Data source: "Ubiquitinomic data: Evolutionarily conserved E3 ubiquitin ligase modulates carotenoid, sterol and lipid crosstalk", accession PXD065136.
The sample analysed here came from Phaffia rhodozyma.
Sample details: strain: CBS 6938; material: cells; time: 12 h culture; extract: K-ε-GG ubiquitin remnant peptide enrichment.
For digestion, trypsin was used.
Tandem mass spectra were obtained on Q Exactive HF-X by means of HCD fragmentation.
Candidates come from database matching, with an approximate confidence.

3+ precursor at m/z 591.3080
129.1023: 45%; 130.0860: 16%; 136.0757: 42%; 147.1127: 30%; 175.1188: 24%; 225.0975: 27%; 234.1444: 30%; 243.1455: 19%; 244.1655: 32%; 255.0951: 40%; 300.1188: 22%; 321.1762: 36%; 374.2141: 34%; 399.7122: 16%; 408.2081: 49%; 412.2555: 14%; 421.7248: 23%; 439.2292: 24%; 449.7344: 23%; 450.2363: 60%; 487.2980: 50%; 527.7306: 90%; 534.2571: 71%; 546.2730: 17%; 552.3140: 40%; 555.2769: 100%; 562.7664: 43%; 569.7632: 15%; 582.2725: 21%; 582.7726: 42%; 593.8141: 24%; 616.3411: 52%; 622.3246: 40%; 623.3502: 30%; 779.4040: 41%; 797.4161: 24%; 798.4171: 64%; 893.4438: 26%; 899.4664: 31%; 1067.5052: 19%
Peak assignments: 136.0757 is immonium Y; 175.1188 is y1; 225.0975 is b2; 374.2141 is y3; 439.2292 is b4; 487.2980 is y4; 552.3140 is b5; 616.3411 is y5; 623.3502 is b6; 779.4040 is y6; 893.4438 is y7
What it could be:
1. SHTLLAQQNYELAQR, very high
Mods: none; Backbone bonds with an ion: 10 of 14; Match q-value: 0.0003; From protein: Tetratricopeptide TPR1 (A0A0F7SG59); Taxon: Phaffia rhodozyma; Precursor neutral mass: 1770.902 Da; Residues whose order the peaks leave open: S1-H2, T3-L4, A13-Q14